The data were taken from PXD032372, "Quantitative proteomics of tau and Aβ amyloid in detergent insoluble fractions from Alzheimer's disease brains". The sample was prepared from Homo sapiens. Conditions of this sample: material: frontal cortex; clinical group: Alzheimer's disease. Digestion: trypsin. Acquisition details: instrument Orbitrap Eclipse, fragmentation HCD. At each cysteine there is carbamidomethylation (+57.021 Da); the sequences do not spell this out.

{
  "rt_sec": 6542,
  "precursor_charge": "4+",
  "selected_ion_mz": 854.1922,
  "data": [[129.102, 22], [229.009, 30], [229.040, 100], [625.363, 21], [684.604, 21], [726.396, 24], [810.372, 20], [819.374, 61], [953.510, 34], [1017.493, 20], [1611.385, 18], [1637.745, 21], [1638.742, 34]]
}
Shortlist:
1. MPIIQDALAVLTNAVIIPHSGWENSPLQDDR (60%)
Precursor neutral mass: 3412.740 Da
Identified fragments: 1637.75 (y14) | 819.37 (y14++) | 1017.49 (y18++) | 953.51 (b9) | 810.37 (y14-H2O++) | 1638.74 (y14 13C)